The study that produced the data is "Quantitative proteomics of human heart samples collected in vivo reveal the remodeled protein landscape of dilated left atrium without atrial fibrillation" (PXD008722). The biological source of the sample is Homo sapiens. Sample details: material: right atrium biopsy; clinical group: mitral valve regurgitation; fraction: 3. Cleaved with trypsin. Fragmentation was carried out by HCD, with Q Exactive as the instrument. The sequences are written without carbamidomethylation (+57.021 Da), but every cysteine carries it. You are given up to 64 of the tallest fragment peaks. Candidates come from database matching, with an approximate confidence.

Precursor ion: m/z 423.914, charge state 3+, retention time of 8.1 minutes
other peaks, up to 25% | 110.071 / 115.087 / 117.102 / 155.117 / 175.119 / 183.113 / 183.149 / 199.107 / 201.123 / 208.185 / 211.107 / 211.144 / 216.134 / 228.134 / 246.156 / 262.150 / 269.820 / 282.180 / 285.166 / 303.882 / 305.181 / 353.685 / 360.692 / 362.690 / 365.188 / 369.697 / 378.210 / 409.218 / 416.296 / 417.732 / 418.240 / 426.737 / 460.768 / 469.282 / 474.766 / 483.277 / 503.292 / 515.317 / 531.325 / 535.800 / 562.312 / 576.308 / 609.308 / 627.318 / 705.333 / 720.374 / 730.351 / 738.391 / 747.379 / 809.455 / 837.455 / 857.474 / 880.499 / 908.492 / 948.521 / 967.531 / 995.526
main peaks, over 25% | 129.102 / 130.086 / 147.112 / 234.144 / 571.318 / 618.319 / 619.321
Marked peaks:
- 147.11: y1 +K
- 234.14: y2 +S
- 305.18: y3 +A
- 515.32: y5 +PL
- 857.47: y9
- 535.80: y11++ +GR
- 571.32: y12++ +A
- 378.21: b8++
- 426.74: b9++ +P
- 483.28: b10++ +L
- 562.31: b12++ +AS
- 129.10: y1-H2O
- 130.09: y1-NH3
- 216.13: y2-H2O
- 201.12: y4-NH3++
- 183.11: b2-NH3
- 738.39: b8-NH3
- 369.70: b8-NH3++
- 417.73: b9-H2O++
- 948.52: b10-NH3
- 474.77: b10-NH3++
- 418.24: precursor-NH3+++
- 183.15: int. PL-CO
- 211.14: int. PL
- 282.18: int. PLA
- 285.17: int. AGR
ID: KAGRPGTSPLASK
Confidence in the match: 99%
Modified residues: none
Explained intensity: 54%
Bonds covered: 8 of 12
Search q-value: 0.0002
Organism: Homo sapiens
Residues whose order the peaks leave open: G3-R4, P5-S8